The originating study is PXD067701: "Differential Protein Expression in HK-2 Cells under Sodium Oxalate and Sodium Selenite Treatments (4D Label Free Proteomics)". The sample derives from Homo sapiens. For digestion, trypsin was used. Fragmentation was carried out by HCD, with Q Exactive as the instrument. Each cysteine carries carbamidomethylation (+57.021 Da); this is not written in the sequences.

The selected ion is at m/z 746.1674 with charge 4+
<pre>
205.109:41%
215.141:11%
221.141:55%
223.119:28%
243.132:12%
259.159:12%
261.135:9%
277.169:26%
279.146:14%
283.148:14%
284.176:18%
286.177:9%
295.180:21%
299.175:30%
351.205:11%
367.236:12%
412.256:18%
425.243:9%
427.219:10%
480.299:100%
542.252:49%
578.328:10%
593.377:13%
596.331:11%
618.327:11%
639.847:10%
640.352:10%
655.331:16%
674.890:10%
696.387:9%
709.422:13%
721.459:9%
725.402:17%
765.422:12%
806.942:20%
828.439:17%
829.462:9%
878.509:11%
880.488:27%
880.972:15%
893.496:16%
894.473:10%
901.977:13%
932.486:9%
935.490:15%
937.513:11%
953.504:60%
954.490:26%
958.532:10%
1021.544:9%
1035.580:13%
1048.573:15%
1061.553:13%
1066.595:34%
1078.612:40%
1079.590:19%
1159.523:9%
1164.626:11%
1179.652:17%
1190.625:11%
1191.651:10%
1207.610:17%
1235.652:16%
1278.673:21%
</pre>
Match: unknown